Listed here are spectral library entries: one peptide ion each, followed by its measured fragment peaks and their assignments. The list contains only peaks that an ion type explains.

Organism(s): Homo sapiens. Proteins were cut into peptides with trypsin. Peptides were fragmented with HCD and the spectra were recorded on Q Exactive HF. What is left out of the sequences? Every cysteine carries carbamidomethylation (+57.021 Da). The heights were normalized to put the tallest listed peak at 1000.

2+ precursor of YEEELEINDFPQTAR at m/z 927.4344
#1 136.0757, Intensität 391 imm(Y)
#2 175.1190, Intensität 201 y1
#3 215.1393, Intensität 79 int. EL-CO
#4 241.0821, Intensität 169 int. EE-H2O
#5 243.1338, Intensität 213 int. EL
#6 259.0919, Intensität 293 int. EE
#7 265.1182, Intensität 386 a2
#8 293.1129, Intensität 500 b2
#9 347.2044, Intensität 81 y3
#10 354.1671, Intensität 160 int. EEL-H2O
#11 370.1252, Intensität 123 int. EEE-H2O
#12 372.1776, Intensität 176 int. EEL
#13 388.1361, Intensität 155 int. EEE
#14 422.1562, Intensität 323 b3
#15 501.2185, Intensität 135 int. EEEL
#16 533.1856, Intensität 75 b4-H2O
#17 551.1967, Intensität 207 b4
#18 555.2903, Intensität 145 y5-NH3
#19 572.3154, Intensität 896 y5
#20 664.2774, Intensität 132 b5
#21 719.3834, Intensität 977 y6
#22 793.3224, Intensität 113 b6
#23 834.4119, Intensität 331 y7
#24 931.4276, Intensität 92 y8-NH3
#25 948.4522, Intensität 1000 y8
#26 1061.5371, Intensität 775 y9
#27 1172.5712, Intensität 109 y10-H2O
#28 1190.5812, Intensität 829 y10
#29 1303.6652, Intensität 385 y11
#30 1432.6990, Intensität 164 y12
Estimated confidence: 0.99